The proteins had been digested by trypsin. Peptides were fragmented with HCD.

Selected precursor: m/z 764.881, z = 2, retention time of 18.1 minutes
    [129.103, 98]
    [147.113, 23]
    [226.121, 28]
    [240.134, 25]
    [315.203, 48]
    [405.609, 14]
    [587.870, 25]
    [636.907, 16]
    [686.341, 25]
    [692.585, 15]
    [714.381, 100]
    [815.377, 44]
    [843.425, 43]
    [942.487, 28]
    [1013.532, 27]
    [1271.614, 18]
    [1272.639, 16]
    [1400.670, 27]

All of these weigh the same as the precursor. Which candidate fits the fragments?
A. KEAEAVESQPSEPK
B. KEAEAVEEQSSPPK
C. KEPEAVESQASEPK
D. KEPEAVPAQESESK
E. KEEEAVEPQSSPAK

Result: E, KEEEAVEPQSSPAK. Matching the b and y ions to the spectrum gives 3 for A, 3 for B, 3 for C, 3 for D and 10 for E.

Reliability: 99%
What each peak is: 714.381 is y7, 129.103 is y1-H2O, 315.203 is y3, 815.377 is b7, 843.425 is y8, 942.487 is y9, 226.121 is PQ internal, 1013.532 is y10, 1400.670 is y13, 240.134 is b2-H2O, 686.341 is b6, 147.113 is y1, 1271.614 is y12